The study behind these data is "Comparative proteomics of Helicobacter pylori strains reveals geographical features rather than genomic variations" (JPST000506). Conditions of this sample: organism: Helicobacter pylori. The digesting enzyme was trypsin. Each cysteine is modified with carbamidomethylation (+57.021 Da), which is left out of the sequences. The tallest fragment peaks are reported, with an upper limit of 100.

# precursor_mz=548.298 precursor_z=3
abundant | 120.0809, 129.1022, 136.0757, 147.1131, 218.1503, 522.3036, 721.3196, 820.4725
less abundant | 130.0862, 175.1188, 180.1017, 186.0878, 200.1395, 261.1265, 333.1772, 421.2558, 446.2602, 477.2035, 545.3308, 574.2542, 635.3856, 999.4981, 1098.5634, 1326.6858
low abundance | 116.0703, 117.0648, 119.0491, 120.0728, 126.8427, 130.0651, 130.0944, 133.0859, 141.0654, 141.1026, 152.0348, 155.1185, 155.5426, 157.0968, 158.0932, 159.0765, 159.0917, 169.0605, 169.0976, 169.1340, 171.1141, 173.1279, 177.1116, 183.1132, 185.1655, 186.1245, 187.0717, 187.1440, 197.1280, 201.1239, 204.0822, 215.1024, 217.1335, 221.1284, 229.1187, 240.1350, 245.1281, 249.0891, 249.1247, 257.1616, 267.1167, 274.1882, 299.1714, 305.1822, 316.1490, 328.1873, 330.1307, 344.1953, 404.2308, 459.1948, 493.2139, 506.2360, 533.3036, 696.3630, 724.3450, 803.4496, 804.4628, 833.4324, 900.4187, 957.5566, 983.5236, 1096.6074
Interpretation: VN[Deamidated]DIVRDWVVLDAK
Confidence: 98%
Mods: deamidation on N2
Backbone bonds with an ion: 8 of 13
Source protein: Large ribosomal subunit protein uL13 (rplM, P56038)
Observed mass: 1641.872 Da
Stretches of unproven order: V1-N2, I4-W8
Interpreted peaks:
  147.1131 y1
  218.1503 y2
  333.1772 y3
  446.2602 y4
  545.3308 y5
  215.1024 b2
  330.1307 b3
  999.4981 b8
  1098.5634 b9
  129.1022 y1-H2O
  130.0862 y1-NH3
  200.1395 y2-H2O
  201.1239 y2-NH3
  316.1490 y3-NH3
  328.1873 internal DIV
  159.0917 imm(W)